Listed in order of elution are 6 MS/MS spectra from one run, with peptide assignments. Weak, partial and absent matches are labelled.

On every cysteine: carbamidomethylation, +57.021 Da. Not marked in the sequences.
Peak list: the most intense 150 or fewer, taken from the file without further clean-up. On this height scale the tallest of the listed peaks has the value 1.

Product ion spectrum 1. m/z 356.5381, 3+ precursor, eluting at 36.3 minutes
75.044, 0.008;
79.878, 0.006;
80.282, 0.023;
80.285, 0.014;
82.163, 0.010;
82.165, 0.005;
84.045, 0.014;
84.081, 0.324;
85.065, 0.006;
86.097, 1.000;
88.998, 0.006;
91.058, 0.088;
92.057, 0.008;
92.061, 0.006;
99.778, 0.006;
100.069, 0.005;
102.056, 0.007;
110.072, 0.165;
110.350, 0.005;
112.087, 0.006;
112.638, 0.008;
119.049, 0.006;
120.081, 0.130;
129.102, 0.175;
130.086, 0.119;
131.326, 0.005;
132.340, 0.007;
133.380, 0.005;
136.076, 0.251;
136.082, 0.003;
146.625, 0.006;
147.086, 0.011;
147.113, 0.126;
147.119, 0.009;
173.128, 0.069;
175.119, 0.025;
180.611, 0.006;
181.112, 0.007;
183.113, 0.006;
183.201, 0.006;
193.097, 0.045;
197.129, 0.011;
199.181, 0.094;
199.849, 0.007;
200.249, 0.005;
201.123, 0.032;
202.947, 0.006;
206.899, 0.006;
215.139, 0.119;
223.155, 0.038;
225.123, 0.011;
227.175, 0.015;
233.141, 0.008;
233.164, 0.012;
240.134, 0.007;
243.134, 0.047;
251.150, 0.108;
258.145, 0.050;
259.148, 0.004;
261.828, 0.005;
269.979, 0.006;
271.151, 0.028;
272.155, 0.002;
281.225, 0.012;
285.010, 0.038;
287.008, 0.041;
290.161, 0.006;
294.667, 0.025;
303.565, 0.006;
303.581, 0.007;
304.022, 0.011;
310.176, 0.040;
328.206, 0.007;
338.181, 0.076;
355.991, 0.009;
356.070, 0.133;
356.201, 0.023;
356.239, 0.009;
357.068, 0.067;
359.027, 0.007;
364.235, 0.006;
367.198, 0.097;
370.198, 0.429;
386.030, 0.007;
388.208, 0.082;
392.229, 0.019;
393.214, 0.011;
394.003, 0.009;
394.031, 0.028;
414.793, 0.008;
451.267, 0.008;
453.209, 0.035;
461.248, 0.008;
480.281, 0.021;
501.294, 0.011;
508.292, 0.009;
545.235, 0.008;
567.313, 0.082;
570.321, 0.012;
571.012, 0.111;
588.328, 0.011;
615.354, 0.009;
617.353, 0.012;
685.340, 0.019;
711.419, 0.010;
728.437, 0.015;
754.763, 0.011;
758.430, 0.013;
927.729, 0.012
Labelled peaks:
147.113: y1
310.176: y2
367.198: y3
480.281: y4
567.313: y5
251.150: b2
388.208: b3
501.294: b4
588.328: b5
294.667: b5(2+)
758.430: b7
461.248: b8(2+)
129.102: y1-18
130.086: y1-17
233.141: b2-18
370.198: b3-18
223.155: a2
173.128: internal LS-28
183.113: internal LS-18
201.123: internal LS
240.134: internal SLG-18
258.145: internal SLG
338.181: internal HLS
364.235: internal LHL
451.267: internal LHLS
84.081: Imm-K-17
86.097: Imm-L/I
110.072: Imm-H
136.076: Imm-Y
259.148: internal SLG M+1
Possible sequences:
- HLHLSLGYK (almost certain, 99%)

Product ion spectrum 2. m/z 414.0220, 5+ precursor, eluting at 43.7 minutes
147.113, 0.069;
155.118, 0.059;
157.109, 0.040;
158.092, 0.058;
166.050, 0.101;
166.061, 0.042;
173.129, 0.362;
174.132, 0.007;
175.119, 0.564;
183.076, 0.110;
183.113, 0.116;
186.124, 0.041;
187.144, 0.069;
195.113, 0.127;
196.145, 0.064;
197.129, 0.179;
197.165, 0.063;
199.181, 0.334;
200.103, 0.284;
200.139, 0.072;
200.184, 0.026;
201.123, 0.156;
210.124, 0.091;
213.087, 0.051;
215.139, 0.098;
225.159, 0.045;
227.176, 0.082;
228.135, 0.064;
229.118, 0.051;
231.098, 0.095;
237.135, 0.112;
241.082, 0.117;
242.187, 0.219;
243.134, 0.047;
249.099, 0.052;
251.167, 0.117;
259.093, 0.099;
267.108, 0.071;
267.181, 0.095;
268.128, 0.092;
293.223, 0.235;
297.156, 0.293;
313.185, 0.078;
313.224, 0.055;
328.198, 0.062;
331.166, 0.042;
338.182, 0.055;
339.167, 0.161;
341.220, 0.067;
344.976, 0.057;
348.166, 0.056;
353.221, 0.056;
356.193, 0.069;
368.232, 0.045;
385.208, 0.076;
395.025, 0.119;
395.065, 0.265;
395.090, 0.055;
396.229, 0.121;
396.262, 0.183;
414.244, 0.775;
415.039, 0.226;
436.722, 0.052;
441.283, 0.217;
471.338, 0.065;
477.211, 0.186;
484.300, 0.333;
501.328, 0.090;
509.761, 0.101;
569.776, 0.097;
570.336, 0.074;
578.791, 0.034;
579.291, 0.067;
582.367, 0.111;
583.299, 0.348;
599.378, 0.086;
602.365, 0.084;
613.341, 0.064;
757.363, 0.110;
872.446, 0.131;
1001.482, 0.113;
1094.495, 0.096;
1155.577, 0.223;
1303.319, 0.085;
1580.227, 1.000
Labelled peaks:
175.119: y1
501.328: y4
251.167: y4(2+)
509.761: y8(2+)
1155.577: y9
242.187: b2
313.224: b3
441.283: b4
579.291: b15(3+)
157.109: y1-18
158.092: y1-17
484.300: y4-17
613.341: y5-17
872.446: y7-17
436.722: y7-17(2+)
1001.482: y8-17
569.776: y9-17(2+)
225.159: b2-17
313.185: internal AQL
328.198: internal KAQ
Possible sequences:
- LKAQLEEVHEQMEGLRR (almost certain, 99%)

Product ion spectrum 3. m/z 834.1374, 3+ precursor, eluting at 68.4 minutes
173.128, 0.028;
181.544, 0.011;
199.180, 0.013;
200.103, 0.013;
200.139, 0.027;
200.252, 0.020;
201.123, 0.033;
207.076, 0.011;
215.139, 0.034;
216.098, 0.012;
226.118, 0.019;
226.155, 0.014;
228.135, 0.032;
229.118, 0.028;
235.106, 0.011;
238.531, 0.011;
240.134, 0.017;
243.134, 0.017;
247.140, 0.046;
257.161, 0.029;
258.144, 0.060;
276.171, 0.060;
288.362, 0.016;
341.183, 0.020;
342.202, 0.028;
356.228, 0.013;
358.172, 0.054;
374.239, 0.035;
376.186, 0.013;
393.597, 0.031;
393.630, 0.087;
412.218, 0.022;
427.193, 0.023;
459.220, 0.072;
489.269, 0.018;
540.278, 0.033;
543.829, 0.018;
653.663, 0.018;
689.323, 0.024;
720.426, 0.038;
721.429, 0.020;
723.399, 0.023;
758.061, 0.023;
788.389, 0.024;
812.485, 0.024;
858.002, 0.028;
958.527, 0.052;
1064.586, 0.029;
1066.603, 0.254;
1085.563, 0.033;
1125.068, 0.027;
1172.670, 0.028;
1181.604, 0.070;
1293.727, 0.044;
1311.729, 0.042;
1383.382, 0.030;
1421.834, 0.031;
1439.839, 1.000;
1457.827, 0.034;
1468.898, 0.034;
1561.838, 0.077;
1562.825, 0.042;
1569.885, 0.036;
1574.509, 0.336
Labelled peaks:
374.239: y3
489.269: y4
812.485: y7
1172.670: y10
1439.839: y13
720.426: y13(2+)
858.002: y15(2+)
358.172: b4
257.161: y2-18
258.144: y2-17
356.228: y3-18
1421.834: y13-18
427.193: b5-18
540.278: b6-18
173.128: internal SL-28
200.103: internal AQ
200.139: internal VQ-28
201.123: internal SL
216.098: internal QS
226.155: internal KP
228.135: internal VQ
229.118: internal LD
276.171: internal FK
342.202: internal LLD
376.186: internal LDF
Possible sequences:
- TGAQSLLDFKPGLGFRPLLDVQK (highly likely, 90%)

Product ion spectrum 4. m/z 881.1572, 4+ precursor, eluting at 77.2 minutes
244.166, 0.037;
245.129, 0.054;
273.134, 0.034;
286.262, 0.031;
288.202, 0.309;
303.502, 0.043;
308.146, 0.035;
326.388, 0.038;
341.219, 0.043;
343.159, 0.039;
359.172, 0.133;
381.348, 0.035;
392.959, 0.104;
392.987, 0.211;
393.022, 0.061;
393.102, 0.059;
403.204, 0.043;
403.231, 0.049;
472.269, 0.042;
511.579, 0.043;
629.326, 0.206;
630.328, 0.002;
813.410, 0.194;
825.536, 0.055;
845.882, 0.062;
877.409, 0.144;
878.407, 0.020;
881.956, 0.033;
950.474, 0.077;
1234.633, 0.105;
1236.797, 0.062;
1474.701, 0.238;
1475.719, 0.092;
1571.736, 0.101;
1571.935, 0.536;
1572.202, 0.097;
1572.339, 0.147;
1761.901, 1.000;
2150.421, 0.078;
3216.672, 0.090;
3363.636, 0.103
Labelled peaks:
403.231: y3
629.326: y5
877.409: y7
813.410: y7-64
950.474: y8-64
1571.736: y13-18
630.328: y5 M+1
878.407: y7 M+1
Possible sequences:
- AAPFNNWMEQTEEDLRDTFIVHTM(ox)PEVER (about even, 60%)

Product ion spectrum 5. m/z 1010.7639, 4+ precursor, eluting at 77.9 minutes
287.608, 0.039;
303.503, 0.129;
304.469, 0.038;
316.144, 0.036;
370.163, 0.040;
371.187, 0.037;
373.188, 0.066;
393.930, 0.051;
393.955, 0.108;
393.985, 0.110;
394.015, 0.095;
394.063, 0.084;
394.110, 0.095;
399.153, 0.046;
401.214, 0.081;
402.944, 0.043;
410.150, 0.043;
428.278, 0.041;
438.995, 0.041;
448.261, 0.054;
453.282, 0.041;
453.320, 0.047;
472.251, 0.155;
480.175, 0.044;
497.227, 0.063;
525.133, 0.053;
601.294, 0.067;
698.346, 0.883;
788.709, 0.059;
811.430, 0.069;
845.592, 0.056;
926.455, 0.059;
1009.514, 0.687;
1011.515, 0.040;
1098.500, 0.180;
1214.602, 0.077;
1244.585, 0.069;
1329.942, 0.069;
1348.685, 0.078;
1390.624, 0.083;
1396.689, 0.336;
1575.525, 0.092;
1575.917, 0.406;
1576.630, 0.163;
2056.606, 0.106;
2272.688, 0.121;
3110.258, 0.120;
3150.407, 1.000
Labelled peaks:
401.214: y3
472.251: y4
601.294: y5
698.346: y6
811.430: y7
926.455: y8
1098.500: y10
373.188: internal PFQ
Possible sequences:
- LKYEDAIVYLNNLGITKEDLTPFQYGDDIPEAPER (about even, 60%)

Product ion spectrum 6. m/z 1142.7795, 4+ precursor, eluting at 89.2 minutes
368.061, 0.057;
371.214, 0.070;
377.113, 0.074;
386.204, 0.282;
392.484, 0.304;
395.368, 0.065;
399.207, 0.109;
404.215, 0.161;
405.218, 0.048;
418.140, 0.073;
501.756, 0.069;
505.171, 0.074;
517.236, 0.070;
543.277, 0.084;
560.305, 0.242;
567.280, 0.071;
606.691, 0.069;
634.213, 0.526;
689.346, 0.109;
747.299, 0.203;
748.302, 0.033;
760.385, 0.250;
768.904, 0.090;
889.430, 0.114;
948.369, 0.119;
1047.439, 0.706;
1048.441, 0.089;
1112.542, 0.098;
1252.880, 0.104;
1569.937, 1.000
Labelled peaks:
404.215: y3
560.305: y5
689.346: y6
760.385: y7
889.430: y8
501.756: y9(2+)
377.113: b3
505.171: b4
634.213: b5
747.299: b6
948.369: b8
1047.439: b9
386.204: y3-18
543.277: y5-17
399.207: internal PMGL
418.140: internal CQE
405.218: y3 M+1
748.302: b6 M+1
1048.441: b9 M+1
Possible sequences:
- DTCQEISNVISTPMGLNADYDEDDLLRELEELEAEGVEQK (highly likely, 90%)

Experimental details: The specimen is from Schistosoma mansoni. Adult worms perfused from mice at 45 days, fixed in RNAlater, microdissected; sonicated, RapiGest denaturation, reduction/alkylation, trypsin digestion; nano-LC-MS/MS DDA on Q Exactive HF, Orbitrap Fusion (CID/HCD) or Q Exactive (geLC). Peptides were produced with trypsin as the protease.